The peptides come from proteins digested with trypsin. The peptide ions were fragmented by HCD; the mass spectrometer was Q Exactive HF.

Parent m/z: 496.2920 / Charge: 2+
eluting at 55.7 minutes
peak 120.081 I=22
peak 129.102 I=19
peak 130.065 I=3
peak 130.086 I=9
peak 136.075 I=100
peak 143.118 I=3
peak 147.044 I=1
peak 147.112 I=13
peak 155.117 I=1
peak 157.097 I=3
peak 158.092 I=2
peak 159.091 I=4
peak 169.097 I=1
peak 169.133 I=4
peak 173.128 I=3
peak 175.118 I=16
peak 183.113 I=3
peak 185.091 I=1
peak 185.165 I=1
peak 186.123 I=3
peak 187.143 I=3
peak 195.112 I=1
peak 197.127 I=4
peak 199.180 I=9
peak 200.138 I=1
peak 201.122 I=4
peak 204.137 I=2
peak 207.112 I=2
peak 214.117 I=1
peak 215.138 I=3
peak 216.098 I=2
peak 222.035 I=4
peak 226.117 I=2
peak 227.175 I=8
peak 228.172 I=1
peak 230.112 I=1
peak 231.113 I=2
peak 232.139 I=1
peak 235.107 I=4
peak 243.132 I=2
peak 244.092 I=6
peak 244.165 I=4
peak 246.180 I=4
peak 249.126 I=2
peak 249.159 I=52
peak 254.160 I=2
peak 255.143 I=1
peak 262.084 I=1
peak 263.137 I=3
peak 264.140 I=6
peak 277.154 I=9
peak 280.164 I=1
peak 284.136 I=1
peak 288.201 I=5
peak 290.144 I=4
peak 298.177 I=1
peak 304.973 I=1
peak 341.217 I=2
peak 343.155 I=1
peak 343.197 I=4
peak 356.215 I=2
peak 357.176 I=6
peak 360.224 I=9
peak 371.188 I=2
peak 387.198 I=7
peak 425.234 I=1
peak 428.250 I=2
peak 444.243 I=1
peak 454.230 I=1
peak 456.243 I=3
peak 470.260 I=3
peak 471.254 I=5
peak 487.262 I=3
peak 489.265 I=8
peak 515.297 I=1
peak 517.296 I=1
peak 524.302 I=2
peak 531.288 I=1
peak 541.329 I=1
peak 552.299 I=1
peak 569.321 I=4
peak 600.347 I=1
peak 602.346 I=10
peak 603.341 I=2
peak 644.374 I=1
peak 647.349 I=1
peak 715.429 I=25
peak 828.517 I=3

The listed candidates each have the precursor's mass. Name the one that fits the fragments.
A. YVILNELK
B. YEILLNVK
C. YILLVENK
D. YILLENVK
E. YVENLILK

D, which is YILLENVK. Matching b and y ions: 4 for A, 4 for B, 6 for C, 8 for D and 3 for E.

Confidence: 99%
Peak identities:
mz,ion
129.102,y1-H2O+
130.086,y1-NH3+
136.075,Y immonium
147.112,y1+
186.123,internal-NV-CO
199.180,internal-IL-CO
214.117,internal-NV
215.138,internal-LE-CO
216.098,internal-EN-CO
227.175,internal-IL
228.172,y2-H2O+
243.132,internal-LE
244.092,internal-EN
246.180,y2+
249.159,a2+
277.154,b2+
343.197,y3-NH3+
356.215,internal-LLE
357.176,internal-LEN
360.224,y3+
456.243,internal-LENV
470.260,internal-LLEN
471.254,y4-H2O+
489.265,y4+
602.346,y5+
715.429,y6+
828.517,y7+